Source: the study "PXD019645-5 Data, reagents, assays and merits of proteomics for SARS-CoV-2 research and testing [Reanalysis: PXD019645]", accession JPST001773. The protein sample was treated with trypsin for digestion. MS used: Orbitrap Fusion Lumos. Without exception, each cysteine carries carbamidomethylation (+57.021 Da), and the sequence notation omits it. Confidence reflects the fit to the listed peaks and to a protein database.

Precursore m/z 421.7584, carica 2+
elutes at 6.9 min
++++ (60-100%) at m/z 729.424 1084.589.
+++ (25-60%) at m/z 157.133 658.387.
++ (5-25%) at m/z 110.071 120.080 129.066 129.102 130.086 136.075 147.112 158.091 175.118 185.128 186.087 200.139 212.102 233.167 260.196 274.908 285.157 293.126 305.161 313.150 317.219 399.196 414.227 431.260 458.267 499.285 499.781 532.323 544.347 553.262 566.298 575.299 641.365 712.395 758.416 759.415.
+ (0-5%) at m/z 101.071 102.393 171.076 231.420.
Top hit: IANLNGLK
Probability: 99%
Modified residues: none | Chemical formula: C37H67N11O11 | Calculated mass: 841.5022 Da | Explained intensity: 54% | Observed mass: 841.502 Da | Order not fixed by the main ion series: none
Peak labels: y1-H2O (129.102), y1-NH3 (130.086), y1 (147.112), a2 (157.133), int AN-CO (158.091), b2 (185.128), int AN (186.087), y2 (260.196), int LNG (285.157), y3 (317.219), int NLNG (399.196), y4 (431.260), y5 (544.347), b6-NH3 (566.298), y6-NH3 (641.365), y6 (658.387), y7-NH3 (712.395), y7 (729.424)